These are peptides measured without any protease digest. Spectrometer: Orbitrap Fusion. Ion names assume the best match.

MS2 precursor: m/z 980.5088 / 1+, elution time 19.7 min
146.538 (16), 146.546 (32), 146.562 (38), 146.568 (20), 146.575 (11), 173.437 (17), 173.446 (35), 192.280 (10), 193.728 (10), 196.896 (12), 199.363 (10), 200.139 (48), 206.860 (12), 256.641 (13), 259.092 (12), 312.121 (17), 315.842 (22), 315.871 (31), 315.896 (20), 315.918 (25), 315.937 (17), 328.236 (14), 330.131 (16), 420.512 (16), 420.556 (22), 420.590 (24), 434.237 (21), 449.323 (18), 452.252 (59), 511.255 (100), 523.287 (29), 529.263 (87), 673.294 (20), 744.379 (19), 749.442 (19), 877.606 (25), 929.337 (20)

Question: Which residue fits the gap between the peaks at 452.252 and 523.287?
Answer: A difference of 71.035 is observed; it matches alanine (A), residue mass 71.037.

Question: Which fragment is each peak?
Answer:
y4 452.252
y5 +A 523.287
b2 +EE 259.092
b3 +A 330.131
b5 +KA 529.263
y4-H2O 434.237
b5-H2O 511.255
internal KAK 328.236

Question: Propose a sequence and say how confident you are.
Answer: EEAKAKGTF
Posterior probability: 98%
Not ruled out: nothing close

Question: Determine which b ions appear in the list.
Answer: b2, b3 and b5.